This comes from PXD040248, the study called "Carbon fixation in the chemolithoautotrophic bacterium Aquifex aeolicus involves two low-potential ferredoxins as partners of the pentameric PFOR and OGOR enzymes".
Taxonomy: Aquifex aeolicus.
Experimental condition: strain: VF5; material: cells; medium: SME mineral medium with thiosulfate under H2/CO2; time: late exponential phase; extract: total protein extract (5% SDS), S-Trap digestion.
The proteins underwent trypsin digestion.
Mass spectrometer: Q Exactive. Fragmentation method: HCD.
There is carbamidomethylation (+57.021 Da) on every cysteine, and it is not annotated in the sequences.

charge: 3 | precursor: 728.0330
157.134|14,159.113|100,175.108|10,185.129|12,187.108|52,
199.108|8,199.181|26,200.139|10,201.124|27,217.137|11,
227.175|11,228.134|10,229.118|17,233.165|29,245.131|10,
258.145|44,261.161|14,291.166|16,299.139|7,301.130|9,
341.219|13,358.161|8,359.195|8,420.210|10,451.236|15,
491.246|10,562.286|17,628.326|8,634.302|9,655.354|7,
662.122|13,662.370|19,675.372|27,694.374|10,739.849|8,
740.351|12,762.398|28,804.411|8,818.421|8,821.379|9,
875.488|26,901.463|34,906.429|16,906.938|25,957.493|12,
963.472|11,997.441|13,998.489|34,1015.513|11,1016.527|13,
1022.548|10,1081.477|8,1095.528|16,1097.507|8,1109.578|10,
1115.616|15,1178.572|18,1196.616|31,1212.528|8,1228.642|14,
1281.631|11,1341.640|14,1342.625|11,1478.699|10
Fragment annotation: 291.166: y3 +GSK; 420.210: y4 +E; 491.246: y5 +A; 562.286: y6 +A; 675.372: y7 +L; 804.411: y8 +E; 901.463: y9 +P; 451.236: y9^2+; 1015.513: y10 +N; 1178.572: y11 +Y; 1341.640: y12 +Y; 1478.699: y13 +H; 739.849: y13^2+; 821.379: y14^2+ +Y; 906.429: y16^2+ +GL; 998.489: y18^2+ +AL; 187.108: b2 +SV; 258.145: b3 +A; 1281.631: b11; 159.113: a2; 157.134: internal-AL-CO; 185.129: internal-AL; 301.130: internal-YH; 341.219: internal-VALG; 740.351: y13^2+ iso1; 906.938: y16^2+ iso1
Sequences that fit:
1. SVALGLYHYYNPELAAEGSK | 99%
Elemental formula: C100H148N24O31; Theoretical neutral mass: 2181.0742 Da; Matched intensity: 52%; Backbone bonds with an ion: 15 of 19; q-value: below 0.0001; Source protein: ADP-ribosylglycohydrolase (draG, O66816); Position in protein: 137-156; Precursor neutral mass: 2181.077 Da